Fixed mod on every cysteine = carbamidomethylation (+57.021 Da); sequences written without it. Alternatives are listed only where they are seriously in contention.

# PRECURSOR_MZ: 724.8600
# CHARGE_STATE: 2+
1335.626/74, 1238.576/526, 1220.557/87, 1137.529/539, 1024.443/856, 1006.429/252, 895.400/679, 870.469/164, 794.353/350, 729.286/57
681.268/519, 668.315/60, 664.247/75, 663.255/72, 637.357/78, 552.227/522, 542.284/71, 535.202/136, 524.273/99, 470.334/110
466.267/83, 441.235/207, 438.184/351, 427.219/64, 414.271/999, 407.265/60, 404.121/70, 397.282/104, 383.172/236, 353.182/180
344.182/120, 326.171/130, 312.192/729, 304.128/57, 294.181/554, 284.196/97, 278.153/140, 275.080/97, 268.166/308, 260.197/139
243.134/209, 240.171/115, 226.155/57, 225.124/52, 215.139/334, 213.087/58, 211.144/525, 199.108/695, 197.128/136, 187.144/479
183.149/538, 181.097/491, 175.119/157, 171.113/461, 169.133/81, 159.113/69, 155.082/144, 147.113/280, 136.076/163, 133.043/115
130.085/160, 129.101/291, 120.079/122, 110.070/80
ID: LPTIETIENCMK - very high
Modifications: only the fixed ones; Molecular formula: C61H105N15O21S2; Backbone bonds with an ion: 11 of 11; Residues the ladder does not order: none
Identified fragments: y1 (147.113), y2 (278.153), y3 (438.184), y4 (552.227), y5 (681.268), y6 (794.353), y7 (895.400), y8 (1024.443), y9 (1137.529), y10 (1238.576), y11 (1335.626), y11²⁺ (668.315), b2 (211.144), b3 (312.192), y1-H2O (129.101), y1-NH3 (130.085), y4-NH3 (535.202), y5-H2O (663.255), y5-NH3 (664.247), y8-H2O (1006.429), y10-H2O (1220.557), b3-H2O (294.181), b4-H2O (407.265), b6-H2O (637.357), a2 (183.149), a3 (284.196), int. PT-CO (171.113), int. PT-H2O (181.097), int. TI-CO (187.144), int. TI-H2O (197.128), int. PT (199.108), int. TI (215.139), int. IE-H2O (225.124), int. IE (243.134), int. NC (275.080), int. TIE-H2O (326.171), int. TIE (344.182), int. ENC (404.121), int. PTIE (441.235), int. PTIET (542.284), imm C(cam) (133.043)

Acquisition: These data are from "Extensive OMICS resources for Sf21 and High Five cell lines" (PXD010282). Species listed for the study: Spodoptera frugiperda and Trichoplusia ni. Recorded for this sample: strain: Sf21; material: cells; extract: tryptic peptides, high pH reversed-phase prefractionated; method: MaxQuant Andromeda peak list, HCD FTMS. Enzyme used for proteolysis: trypsin. The peak lists were processed by MaxQuant, which moves fragments of known charge to their 1+ m/z.